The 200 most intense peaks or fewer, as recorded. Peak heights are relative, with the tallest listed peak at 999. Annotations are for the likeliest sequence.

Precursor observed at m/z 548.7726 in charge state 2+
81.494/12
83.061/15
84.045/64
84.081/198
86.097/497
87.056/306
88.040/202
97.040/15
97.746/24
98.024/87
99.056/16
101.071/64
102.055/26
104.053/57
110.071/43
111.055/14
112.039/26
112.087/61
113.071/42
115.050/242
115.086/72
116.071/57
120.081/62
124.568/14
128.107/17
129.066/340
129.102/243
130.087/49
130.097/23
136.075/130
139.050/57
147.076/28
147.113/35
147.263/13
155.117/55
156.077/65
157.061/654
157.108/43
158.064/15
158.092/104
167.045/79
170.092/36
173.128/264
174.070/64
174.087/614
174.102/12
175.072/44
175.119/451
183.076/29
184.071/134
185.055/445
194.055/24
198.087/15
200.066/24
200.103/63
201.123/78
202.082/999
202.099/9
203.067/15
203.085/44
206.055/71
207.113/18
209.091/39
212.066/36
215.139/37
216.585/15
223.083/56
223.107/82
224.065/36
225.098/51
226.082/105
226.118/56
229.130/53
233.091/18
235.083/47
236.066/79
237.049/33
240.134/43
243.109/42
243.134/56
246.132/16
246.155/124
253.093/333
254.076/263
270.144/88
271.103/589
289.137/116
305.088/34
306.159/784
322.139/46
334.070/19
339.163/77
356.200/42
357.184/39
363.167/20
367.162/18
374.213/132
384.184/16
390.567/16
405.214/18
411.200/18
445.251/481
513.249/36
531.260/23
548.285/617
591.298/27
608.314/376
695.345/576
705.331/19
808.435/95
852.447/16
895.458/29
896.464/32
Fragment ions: 175.119 [y1 +R] | 246.155 [y2 +A] | 374.213 [y3 +Q] | 445.251 [y4 +A] | 608.314 [y5 +Y] | 695.345 [y6 +S] | 808.435 [y7 +L] | 895.458 [y8 +S] | 202.082 [b2 +NS] | 157.108 [y1-H2O] | 158.092 [y1-NH3] | 229.130 [y2-NH3] | 357.184 [y3-NH3] | 184.071 [b2-H2O] | 185.055 [b2-NH3] | 271.103 [b3-H2O] | 384.184 [b4-H2O] | 87.056 [a1] | 174.087 [a2] | 147.076 [internal SS-CO] | 157.061 [internal SS-H2O] | 173.128 [internal SL-CO] | 175.072 [internal SS] | 200.103 [internal AQ] | 201.123 [internal SL] | 322.139 [internal SYA] | 363.167 [internal YAQ] | 84.045 [imm Q-NH3] | 86.097 [imm L/I] | 101.071 [imm Q] | 112.087 [imm R-NH3] | 136.075 [imm Y] | 158.064 [internal SS-H2O 13C] | 203.085 [b2 13C] | 896.464 [y8 13C]
Peptide: NSSLSYAQAR
Probability correct: 99%
Modifications: none | Elemental formula: C45H73N15O17 | Theoretical neutral mass: 1095.5309 Da | Mass error: -0.2 ppm | Matched intensity: 57% | Bonds covered: 8 of 9 | Order not shown by the fragments: N1-S2

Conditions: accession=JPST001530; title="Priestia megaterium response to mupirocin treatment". This sample is of Priestia megaterium NBRC 15308 = ATCC 14581 origin. Recorded for this sample: strain: NBRC 15308 (ATCC 14581). Digestion of the proteins employed trypsin. Recorded on Q Exactive.